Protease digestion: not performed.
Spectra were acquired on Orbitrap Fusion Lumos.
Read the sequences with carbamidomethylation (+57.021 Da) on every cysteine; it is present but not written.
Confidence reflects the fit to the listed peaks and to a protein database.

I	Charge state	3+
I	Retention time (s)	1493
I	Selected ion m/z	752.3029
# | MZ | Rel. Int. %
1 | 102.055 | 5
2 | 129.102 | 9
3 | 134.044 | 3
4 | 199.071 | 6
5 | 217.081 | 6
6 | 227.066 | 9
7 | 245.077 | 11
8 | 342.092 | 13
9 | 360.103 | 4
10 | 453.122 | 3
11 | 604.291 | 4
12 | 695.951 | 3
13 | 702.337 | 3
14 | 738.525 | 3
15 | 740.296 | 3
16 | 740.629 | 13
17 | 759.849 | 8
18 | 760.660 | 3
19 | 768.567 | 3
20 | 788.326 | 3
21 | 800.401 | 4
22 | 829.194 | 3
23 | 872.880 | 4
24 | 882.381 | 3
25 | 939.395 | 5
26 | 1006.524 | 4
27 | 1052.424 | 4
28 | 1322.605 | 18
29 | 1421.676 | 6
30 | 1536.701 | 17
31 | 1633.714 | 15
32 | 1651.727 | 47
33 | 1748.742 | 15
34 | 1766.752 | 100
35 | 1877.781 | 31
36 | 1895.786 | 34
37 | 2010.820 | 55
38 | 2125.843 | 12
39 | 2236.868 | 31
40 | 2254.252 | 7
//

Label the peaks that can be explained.
102.055 a1; 134.044 y1; 217.081 a2; 227.066 b2-H2O; 245.077 b2; 342.092 b3-H2O; 360.103 b3; 604.291 y10++; 702.337 y12-H2O++; 759.849 y13-H2O++; 872.880 b15-H2O++; 939.395 b16++; 1052.424 b18-H2O++; 1322.605 y11; 1421.676 y12; 1536.701 y13; 1633.714 y14-H2O; 1651.727 y14; 1748.742 y15-H2O; 1766.752 y15; 1877.781 b16; 1895.786 y16; 2010.820 y17; 2125.843 y18

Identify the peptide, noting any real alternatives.
1) EDDEDDDVDTKKQKTDEDD, confident

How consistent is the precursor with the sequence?
The calculated m/z is 752.3033, so the error is -0.5 ppm.

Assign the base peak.
The identity of the m/z 1766.752 peak is y15: the last 15 residues (DDDVDTKKQKTDEDD), charge 1+.

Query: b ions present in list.
b2, b3 and b16.

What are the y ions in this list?
y1, y10, y11, y12, y13, y14, y15, y16, y17 and y18.